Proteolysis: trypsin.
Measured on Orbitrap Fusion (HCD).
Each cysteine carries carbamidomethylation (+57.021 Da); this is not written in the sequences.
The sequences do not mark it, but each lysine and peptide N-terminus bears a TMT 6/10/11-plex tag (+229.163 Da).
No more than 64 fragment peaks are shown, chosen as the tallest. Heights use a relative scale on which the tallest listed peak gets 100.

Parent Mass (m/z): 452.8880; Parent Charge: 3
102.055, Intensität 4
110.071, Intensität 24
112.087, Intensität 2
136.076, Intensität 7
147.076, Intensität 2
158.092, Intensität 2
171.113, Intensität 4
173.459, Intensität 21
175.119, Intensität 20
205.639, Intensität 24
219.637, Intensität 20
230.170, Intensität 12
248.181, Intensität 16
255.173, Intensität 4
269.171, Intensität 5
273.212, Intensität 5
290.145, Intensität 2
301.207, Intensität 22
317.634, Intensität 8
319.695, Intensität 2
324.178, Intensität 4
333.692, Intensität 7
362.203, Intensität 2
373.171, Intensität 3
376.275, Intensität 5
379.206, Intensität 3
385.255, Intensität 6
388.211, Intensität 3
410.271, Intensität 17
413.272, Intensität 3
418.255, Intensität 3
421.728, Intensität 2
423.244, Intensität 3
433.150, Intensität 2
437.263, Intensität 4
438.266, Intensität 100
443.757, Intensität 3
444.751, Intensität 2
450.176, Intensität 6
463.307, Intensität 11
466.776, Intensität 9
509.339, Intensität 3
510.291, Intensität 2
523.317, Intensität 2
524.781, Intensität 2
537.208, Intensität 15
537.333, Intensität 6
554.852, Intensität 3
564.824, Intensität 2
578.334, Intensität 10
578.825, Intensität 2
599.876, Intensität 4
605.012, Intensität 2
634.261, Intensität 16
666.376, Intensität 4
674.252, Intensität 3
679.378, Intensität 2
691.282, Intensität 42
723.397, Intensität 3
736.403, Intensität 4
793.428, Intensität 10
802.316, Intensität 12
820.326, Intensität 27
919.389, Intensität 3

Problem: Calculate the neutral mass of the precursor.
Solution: 1355.642 Da, where the mass equals 3 times (m/z − 1.00728).

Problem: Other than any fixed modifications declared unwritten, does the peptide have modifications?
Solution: Nope.

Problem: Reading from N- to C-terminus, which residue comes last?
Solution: Arginine (R).

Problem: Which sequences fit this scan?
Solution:
- AHVEGPSCDR (confidence 99%)

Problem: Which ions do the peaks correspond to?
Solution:
| m/z | ion |
|---|---|
| 438.266 | b2 |
| 691.282 | y6 |
| 820.326 | y7 |
| 110.071 | immonium H |
| 301.207 | b1 |
| 175.119 | y1 |
| 219.637 | b2^2+ |
| 410.271 | a2 |
| 634.261 | y5 |
| 537.208 | y4 |
| 802.316 | y7-H2O |
| 230.170 | intact tag |
| 317.634 | y5^2+ |
| 333.692 | b4^2+ |
| 537.333 | b3 |
| 450.176 | y3 |
| 269.171 | b3^2+ |
| 273.212 | a1 |
| 666.376 | b4 |
| 102.055 | immonium E |
| 919.389 | y8 |
| 674.252 | y6-NH3 |
| 723.397 | b5 |
| 509.339 | a3 |
| 362.203 | b5^2+ |
| 433.150 | y3-NH3 |
| 158.092 | y1-NH3 |
| 290.145 | y2 |
| 112.087 | immonium R-NH3 |

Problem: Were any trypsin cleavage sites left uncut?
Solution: The peptide contains none.

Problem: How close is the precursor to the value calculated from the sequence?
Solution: m/z calculated: 452.8891. Resulting error: -2.4 ppm.

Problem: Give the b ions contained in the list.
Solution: b1, b2, b3, b4 and b5.